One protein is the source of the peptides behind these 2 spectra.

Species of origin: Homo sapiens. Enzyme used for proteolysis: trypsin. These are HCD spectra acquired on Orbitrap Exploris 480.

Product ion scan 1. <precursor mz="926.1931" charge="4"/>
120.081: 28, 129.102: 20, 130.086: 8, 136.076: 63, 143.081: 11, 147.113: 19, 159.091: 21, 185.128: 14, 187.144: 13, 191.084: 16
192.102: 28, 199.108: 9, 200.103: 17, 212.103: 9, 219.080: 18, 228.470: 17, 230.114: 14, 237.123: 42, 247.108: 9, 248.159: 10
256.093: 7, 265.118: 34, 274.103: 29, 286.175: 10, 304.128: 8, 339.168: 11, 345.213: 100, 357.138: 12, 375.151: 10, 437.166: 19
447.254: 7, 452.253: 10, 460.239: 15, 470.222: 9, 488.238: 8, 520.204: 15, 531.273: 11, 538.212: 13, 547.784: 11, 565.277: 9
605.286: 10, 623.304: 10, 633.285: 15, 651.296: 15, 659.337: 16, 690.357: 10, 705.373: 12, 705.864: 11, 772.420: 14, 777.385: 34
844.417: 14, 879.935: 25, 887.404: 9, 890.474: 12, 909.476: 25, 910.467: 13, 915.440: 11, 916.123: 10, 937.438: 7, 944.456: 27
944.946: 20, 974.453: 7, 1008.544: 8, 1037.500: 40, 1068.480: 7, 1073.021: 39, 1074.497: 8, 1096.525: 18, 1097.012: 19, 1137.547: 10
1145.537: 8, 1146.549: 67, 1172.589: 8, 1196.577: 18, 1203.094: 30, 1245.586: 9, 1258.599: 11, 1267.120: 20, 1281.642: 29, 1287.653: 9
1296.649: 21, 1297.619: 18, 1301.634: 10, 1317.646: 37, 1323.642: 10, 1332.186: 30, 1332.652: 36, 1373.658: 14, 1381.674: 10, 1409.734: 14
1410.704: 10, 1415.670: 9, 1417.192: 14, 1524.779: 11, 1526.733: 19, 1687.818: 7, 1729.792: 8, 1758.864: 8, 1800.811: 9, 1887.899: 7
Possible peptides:
1) YTGDTISMAQTQLFAWEAYDKGSEVHLQADPTK (almost certain)
Peak annotations:
120.081	Imm-F
129.102	y(1)-18
130.086	y(1)-17
136.076	Imm-Y
147.113	y(1)
159.091	Imm-W
191.084	internal-SM-28
199.108	internal-PT
200.103	internal-AQ
212.103	internal-QT-18
219.080	internal-SM
230.114	internal-QT
237.123	a(2)
247.108	b(2)-18
248.159	y(2)
256.093	internal-TGD-18
265.118	b(2)
274.103	internal-TGD
304.128	b(3)-18
345.213	y(3)
375.151	internal-TGDT
437.166	b(4)
460.239	y(4)
520.204	b(5)-18
531.273	y(5)
538.212	b(5)
623.304	a(6)
633.285	b(6)-18
651.296	b(6)
659.337	y(6)
705.373	y(13)(2+)
772.420	y(7)
844.417	y(15)(2+)
879.935	y(16)(2+)
909.476	y(8)
944.456	y(17)(2+)
1008.544	y(9)
1037.500	y(18)(2+)
1073.021	y(19)(2+)
1137.547	y(20)-18(2+)
1146.549	y(20)(2+)
1203.094	y(21)(2+)
1258.599	y(22)-17(2+)
1267.120	y(22)(2+)
1281.642	y(12)
1317.646	y(23)(2+)
1381.674	y(24)(2+)
1409.734	y(13)
1417.192	y(25)(2+)
1524.779	y(14)
1687.818	y(15)
1758.864	y(16)
1887.899	y(17)

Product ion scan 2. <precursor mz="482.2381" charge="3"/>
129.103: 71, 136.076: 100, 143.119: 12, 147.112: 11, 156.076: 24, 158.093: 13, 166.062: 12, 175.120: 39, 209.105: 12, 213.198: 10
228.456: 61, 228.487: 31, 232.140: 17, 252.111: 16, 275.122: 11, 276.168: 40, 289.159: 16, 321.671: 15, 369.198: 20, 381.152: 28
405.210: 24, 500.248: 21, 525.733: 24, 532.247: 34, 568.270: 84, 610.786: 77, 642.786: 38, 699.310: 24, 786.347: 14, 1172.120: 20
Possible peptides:
1) KRPYNSMYETR (almost certain)
Peak annotations:
136.076	Imm-Y
158.093	y(1)-17
175.120	y(1)
276.168	y(2)
321.671	b(5)-17(2+)
405.210	y(3)
568.270	y(4)
699.310	y(5)
786.347	y(6)

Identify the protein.
Pre-mRNA-splicing factor SLU7 (SLU7, O95391).

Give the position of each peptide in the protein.
YTGDTISMAQTQLFAWEAYDKGSEVHLQADPTK (317-349), KRPYNSMYETR (549-559).

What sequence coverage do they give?
Of 586 residues, they cover 44 (8%).